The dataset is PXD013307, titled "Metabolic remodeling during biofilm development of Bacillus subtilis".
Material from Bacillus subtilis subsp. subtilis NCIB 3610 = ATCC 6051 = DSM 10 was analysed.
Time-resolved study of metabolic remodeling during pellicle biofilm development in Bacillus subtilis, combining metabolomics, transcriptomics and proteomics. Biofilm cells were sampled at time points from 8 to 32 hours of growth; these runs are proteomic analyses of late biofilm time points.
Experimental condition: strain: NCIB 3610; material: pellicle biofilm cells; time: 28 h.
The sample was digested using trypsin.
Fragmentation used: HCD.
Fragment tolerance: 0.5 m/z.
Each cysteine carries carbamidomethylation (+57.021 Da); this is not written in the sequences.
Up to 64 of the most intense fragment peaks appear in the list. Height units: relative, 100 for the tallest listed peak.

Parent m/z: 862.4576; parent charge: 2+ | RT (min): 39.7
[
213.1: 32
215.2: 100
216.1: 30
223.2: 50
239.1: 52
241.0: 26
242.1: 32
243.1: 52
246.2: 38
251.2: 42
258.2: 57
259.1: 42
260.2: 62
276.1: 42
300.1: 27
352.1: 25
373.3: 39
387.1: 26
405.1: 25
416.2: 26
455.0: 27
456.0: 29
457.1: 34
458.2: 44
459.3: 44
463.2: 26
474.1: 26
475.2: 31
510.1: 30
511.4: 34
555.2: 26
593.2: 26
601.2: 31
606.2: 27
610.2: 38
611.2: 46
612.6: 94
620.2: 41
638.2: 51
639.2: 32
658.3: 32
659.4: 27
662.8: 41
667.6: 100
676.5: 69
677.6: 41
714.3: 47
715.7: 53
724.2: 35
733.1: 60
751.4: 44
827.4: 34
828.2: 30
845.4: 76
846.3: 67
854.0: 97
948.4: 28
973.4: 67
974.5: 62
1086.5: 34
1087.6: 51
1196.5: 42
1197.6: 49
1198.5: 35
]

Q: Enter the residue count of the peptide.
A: Number of residues: 14.

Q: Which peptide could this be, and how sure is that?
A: EIEEHLSQFTHIIK
Estimated confidence: 0.98
Other possibilities: none

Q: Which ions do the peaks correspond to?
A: [(215.2, "a2"), (242.1, "y2-H2O"), (243.1, "b2"), (260.2, "y2"), (373.3, "y3"), (510.1, "y4"), (593.2, "y5-H2O"), (611.2, "y5"), (612.6, "y10^2+"), (620.2, "b5-H2O"), (638.2, "b5"), (751.4, "b6"), (948.4, "b8-H2O"), (973.4, "y8"), (1086.5, "y9")]

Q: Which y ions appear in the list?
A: y2, y3, y4, y5, y8, y9 and y10.

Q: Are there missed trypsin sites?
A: None were missed.

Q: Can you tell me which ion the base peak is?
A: That's a2 at m/z 215.2, in other words the first 2 residues (EI), charge 1+, minus CO.

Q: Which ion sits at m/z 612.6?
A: The peak at m/z 612.6 is the ion y10^2+, which here means the last 10 residues (HLSQFTHIIK), charge 2+.